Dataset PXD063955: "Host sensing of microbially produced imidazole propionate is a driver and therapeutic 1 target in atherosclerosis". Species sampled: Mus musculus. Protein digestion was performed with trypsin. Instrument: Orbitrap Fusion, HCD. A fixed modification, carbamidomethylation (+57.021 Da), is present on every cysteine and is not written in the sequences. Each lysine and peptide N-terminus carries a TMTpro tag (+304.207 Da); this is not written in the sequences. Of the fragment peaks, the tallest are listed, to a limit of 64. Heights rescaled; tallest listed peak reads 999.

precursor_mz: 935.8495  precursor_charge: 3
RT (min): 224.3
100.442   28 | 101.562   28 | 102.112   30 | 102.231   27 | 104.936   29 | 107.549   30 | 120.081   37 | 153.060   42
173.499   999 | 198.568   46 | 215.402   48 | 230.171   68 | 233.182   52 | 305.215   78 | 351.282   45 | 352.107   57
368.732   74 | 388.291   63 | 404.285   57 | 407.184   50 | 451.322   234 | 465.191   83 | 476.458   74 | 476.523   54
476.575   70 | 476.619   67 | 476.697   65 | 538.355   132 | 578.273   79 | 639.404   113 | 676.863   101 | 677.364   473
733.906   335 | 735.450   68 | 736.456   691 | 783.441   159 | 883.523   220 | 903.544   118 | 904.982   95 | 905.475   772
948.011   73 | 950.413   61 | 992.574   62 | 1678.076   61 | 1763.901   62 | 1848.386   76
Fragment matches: 451.32 is y1, 538.36 is y2, 639.40 is y3, 736.46 is y4, 368.73 is y4 2+, 883.52 is y5, 677.36 is b6 2+, 733.91 is b7 2+, 783.44 is b8 2+, 905.48 is b10 2+, 120.08 is Imm-F, 305.22 is cleaved tag
Best hit: KNEEEDIVEDLFPTSK
Confidence: 0.99
Molecular formula: C106[13C]21H204N22[15N]6O41
Precursor mass error: +0.0 ppm
Bond coverage: 9 of 15
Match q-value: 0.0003
Protein: X-ray repair cross-complementing protein 5 (Xrcc5, P27641)
Location: 466-481
Protein's organism: Mus musculus
Precursor neutral mass: 2804.527 Da
Order not fixed by the main ion series: K1-D6, E9-D10